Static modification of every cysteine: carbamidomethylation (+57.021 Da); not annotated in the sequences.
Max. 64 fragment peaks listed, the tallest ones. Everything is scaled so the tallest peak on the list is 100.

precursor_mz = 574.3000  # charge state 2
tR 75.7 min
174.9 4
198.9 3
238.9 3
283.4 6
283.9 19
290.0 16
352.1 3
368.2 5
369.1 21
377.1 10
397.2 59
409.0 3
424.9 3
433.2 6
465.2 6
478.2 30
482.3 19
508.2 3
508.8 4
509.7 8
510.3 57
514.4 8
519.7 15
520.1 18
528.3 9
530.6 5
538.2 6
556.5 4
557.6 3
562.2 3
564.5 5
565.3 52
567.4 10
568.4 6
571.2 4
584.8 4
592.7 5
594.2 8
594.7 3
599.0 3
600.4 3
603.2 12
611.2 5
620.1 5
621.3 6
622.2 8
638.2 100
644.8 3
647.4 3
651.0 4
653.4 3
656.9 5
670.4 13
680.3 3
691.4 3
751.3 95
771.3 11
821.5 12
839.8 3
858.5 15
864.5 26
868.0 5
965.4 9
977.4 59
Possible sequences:
#1 VALILCTSDR (near certain, 99%)
Modifications: only the fixed ones
Formula: C48H86N14O16S
Monoisotopic mass: 1146.6067 Da
Precursor error: -18.5 ppm
Share of listed intensity explained: 68%
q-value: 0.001
Protein match: ATP synthase gamma chain (atpG, K0NG51)
Protein positions: 77-86
Order taken from the database: V1-A2
Peaks accounted for:
638.2 → y5
751.3 → y6
977.4 → y8
397.2 → b4
510.3 → b5
565.3 → precursor-H2O++
478.2 → y4
864.5 → y7
369.1 → a4
482.3 → a5
290.0 → y2
858.5 → b8
670.4 → b6
771.3 → b7
377.1 → y3
620.1 → y5-H2O
174.9 → y1

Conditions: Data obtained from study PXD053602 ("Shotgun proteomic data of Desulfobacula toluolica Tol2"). Organism(s): Desulfobacula toluolica Tol2. Sample details: strain: Tol2; material: cells. enzyme=trypsin. Instrument = Bruker Daltonics amaZon series. MS2 resolution: low (0.5 m/z tolerance).